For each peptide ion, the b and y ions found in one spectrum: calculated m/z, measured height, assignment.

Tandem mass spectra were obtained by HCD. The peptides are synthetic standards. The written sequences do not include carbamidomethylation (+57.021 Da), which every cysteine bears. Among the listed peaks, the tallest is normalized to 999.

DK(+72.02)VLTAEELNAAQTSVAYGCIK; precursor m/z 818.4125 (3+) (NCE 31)
147.113 885 y1
260.197 96 y2
316.150 999 b2
415.219 488 b3
477.249 92 y4
479.740 53 b8(2+)
528.303 142 b4
536.282 57 b9(2+)
593.304 68 b10(2+)
628.822 73 b11(2+)
629.350 91 b5
700.388 36 b6
728.370 54 b13(2+)
778.894 129 b14(2+)
829.430 101 b7
912.943 111 y17(2+)
958.473 271 b8
1020.009 36 y19(2+)
1256.637 139 b11
1327.674 47 b12
1495.757 18 y14

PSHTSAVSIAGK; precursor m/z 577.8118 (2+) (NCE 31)
147.113 831 y1
185.092 292 b2
204.134 771 y2
275.171 589 y3
322.151 199 b3
388.255 33 y4
423.199 186 b4
475.287 97 y5
476.248 297 b10(2+)
485.769 809 y10(2+)
510.231 93 b5
529.285 426 y11(2+)
574.356 15 y6
581.268 252 b6
645.393 135 y7
680.336 181 b7
732.425 602 y8
767.368 287 b8
833.473 999 y9
880.452 45 b9
951.489 136 b10
970.532 211 y10
1057.564 138 y11

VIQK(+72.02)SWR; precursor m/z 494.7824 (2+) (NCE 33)
175.119 229 y1
213.160 128 b2
341.218 17 b3
361.198 75 y2
388.706 49 y5(2+)
445.248 42 y6(2+)
448.230 241 y3
648.346 381 y4
776.405 999 y5
889.489 166 y6

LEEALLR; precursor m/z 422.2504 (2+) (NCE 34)
175.119 610 y1
243.134 286 b2
288.203 159 y2
372.177 21 b3
401.287 142 y3
443.214 23 b4
472.324 390 y4
601.367 999 y5
730.409 447 y6

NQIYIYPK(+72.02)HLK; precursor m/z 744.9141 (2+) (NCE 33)
147.113 139 y1
243.109 999 b2
260.197 27 y2
356.193 407 b3
397.256 231 y3
429.248 17 y6(2+)
519.256 86 b4
597.372 46 y4
615.319 19 b9(2+)
623.863 18 y9(2+)
632.340 17 b5
694.425 702 y5
857.488 455 y6
970.572 278 y7
1133.635 643 y8
1229.631 30 b9
1246.719 224 y9

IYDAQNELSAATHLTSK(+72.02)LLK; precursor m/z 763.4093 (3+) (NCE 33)
147.113 524 y1
187.144 194 y3(2+)
260.197 429 y2
277.155 644 b2
373.281 234 y3
392.182 709 b3
506.313 81 y8(2+)
573.397 145 y4
591.277 95 b5
627.874 135 y11(2+)
660.429 262 y5
671.390 455 y12(2+)
727.932 343 y13(2+)
761.477 620 y6
792.454 248 y14(2+)
849.475 547 y15(2+)
874.561 393 y7
913.505 123 y16(2+)
949.023 447 y17(2+)
1006.537 767 y18(2+)
1011.620 536 y8
1088.068 250 y19(2+)
1112.667 590 y9
1183.704 689 y10
1254.742 526 y11
1341.774 999 y12
1454.858 290 y13
1583.900 156 y14

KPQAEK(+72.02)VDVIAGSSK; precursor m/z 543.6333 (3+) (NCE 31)
147.113 427 y1
225.121 6 y5(2+)
226.155 132 b2
234.145 104 y2
281.663 138 y6(2+)
321.177 85 y3
354.214 74 b3
377.708 277 b6(2+)
378.198 438 y4
388.711 34 y8(2+)
425.251 110 b4
449.235 999 y5
484.756 112 b8(2+)
554.293 243 b5
562.320 824 y6
661.388 306 y7
750.899 28 y14(2+)
754.409 634 b6
776.415 818 y8
853.478 228 b7
875.483 159 y9
968.505 586 b8
1067.573 77 b9

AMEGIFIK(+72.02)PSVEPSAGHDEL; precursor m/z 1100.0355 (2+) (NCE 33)
203.085 181 b2
332.127 45 b3
389.149 156 b4
502.233 129 b5
513.230 121 y4
570.252 126 y5
641.289 107 y6
649.301 117 b6
719.346 24 y13(2+)
728.321 56 y7
762.385 50 b7
825.374 939 y8
849.423 37 y15(2+)
954.416 104 y9
962.502 32 b8
1053.485 58 y10
1140.517 91 y11
1237.570 999 y12
1437.686 291 y13
1550.770 65 y14
1697.838 93 y15